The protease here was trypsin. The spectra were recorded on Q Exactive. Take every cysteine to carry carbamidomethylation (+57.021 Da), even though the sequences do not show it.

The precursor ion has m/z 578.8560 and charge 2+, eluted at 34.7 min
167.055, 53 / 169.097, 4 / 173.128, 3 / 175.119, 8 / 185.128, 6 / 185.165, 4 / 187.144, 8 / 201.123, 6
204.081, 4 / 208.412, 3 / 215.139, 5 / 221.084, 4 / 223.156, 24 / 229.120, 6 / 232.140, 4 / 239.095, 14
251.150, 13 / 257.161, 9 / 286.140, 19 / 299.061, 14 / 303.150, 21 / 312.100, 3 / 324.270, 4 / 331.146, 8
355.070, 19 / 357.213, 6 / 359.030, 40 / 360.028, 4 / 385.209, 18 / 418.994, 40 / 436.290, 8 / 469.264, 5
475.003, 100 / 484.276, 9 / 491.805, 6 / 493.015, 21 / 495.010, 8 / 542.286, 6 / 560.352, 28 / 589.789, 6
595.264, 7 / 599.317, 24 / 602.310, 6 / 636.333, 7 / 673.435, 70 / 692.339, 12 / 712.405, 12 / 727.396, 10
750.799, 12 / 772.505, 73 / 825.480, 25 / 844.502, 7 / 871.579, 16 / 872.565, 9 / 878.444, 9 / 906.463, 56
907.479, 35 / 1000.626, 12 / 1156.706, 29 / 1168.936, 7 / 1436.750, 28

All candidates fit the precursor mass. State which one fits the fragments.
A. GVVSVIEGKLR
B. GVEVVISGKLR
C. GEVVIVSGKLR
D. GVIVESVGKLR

B, which is GVEVVISGKLR. The number of matched b and y ions is 3 for A, 11 for B, 8 for C and 3 for D.

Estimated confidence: high, 99%
Peak assignments:
175.119 → y1
560.352 → y5
673.435 → y6
772.505 → y7
871.579 → y8
436.290 → y8++
1000.626 → y9
286.140 → b3
385.209 → b4
484.276 → b5
491.805 → b10++
357.213 → a4
1156.706 → precursor